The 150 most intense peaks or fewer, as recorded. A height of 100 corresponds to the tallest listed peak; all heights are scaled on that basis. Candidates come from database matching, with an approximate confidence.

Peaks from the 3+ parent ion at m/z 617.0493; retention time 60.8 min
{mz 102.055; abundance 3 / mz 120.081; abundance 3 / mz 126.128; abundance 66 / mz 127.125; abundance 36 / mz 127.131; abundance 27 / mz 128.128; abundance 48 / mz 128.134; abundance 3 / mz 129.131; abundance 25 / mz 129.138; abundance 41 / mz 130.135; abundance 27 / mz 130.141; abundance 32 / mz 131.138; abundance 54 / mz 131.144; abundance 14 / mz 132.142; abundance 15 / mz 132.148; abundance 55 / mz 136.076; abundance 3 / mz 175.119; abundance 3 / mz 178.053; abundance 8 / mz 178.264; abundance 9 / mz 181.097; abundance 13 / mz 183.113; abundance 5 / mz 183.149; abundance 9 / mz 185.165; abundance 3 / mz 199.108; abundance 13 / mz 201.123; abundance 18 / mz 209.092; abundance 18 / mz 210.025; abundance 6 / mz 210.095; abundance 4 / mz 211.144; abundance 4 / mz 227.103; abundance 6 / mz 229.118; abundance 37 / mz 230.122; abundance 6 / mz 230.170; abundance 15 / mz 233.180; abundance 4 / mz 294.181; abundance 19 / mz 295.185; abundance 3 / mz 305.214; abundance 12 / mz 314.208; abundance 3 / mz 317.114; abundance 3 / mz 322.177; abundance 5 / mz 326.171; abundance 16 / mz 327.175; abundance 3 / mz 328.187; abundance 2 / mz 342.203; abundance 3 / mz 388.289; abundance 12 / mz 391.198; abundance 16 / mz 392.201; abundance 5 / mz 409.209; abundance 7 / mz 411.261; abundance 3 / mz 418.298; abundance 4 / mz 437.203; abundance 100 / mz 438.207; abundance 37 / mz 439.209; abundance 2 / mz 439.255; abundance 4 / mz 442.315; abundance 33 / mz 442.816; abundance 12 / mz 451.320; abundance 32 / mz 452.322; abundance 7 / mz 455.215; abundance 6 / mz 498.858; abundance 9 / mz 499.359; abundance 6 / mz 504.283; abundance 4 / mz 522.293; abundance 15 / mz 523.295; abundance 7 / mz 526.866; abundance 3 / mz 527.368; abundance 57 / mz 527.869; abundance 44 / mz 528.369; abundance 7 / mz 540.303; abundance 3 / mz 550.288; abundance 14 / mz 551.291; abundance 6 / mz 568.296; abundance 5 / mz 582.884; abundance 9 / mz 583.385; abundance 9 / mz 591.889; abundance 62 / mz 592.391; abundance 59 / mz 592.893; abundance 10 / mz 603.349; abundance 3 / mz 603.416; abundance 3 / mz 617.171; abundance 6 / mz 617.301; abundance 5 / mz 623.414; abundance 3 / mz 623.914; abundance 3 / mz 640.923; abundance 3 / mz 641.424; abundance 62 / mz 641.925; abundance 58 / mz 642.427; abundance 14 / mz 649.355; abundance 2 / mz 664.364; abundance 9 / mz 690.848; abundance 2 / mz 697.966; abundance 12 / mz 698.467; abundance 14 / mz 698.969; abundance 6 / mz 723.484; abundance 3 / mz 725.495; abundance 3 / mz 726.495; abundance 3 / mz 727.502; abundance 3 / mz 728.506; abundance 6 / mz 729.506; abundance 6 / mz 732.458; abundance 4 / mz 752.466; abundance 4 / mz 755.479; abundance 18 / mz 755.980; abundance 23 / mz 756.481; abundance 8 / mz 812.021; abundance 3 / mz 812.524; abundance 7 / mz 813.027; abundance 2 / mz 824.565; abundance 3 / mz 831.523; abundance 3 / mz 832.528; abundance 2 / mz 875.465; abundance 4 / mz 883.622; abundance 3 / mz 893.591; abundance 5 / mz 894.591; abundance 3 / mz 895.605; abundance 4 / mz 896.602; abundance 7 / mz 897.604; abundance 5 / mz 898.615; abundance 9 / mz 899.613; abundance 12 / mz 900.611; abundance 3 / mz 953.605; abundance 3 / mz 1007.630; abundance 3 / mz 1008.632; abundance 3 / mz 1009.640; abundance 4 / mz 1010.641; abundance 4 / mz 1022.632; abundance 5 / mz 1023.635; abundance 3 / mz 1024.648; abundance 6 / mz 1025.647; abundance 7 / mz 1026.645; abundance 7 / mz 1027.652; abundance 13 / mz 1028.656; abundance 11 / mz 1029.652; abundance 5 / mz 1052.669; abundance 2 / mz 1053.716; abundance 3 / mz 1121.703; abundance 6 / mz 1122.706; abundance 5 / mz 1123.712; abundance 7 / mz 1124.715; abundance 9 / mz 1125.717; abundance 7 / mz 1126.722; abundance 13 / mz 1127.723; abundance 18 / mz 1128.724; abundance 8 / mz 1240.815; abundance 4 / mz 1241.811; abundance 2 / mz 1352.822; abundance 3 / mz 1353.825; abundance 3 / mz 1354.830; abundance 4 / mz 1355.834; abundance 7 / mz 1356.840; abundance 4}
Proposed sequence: EPIDIVEGIK[TMTpro]K[TMTpro] (confidence 99%)
Modified residues: a TMTpro tag on K10 and a TMTpro tag on K11 | Bonds covered: 9 of 10 | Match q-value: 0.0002 | Residues whose order the peaks leave open: E1-P2
Peak identities: b4-H2O 437.203 | reporter 126.128 | y5++ 591.889 | y6++ 641.424 | y5++ M+1 592.391 | y6++ M+1 641.925 | y4++ 527.368 | reporter 132.148 | reporter 131.138 | reporter 128.128 | y4++ M+1 527.869 | reporter 129.138 | b4-H2O M+1 438.207 | internal ID 229.118 | reporter 127.125 | y2++ 442.315 | y1 451.320 | reporter 130.141 | reporter 130.135 | reporter 127.131 | reporter 129.131 | y8++ M+1 755.980 | internal ID-CO 201.123 | y8++ 755.479 | b2-H2O 209.092 | internal PID 326.171 | reporter 132.142 | reporter 131.144 | y6++ M+2 642.427 | y7++ M+1 698.467 | b5-H2O 550.288 | a2 199.108 | y7++ 697.966 | y2++ M+1 442.816 | cleaved tag 305.214 | y5++ M+2 592.893 | y5-H2O++ 582.884 | internal PI-CO 183.149 | y5-H2O++ M+1 583.385 | y3++ 498.858 | y8++ M+2 756.481 | y4++ M+2 528.369 | y1 M+1 452.322 | y7++ M+2 698.969 | y3++ M+1 499.359 | b4 455.215 | b2 227.103 | b5-H2O M+1 551.291 | internal ID M+1 230.122 | b3-H2O 322.177 | b5 568.296 | internal EGIK[TMTpro] 732.458 | internal PI 211.144 | b2-H2O M+1 210.095 | internal PIDI 439.255 | internal IDI 342.203 | a5 540.303 | y2 883.622 | internal GIK[TMTpro] 603.416 | internal PID M+1 327.175 | reporter 128.134 | a1 102.055 | y9++ 812.021 | b4-H2O M+2 439.209 | b6-H2O 649.355 | internal DIV 328.187

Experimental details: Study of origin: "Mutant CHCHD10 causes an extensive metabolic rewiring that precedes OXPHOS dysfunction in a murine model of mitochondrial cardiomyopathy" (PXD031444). The sample is from Mus musculus. Conditions of this sample: material: heart. Peptides were generated by digestion with trypsin. Recorded with HCD fragmentation (instrument: Orbitrap Fusion Lumos).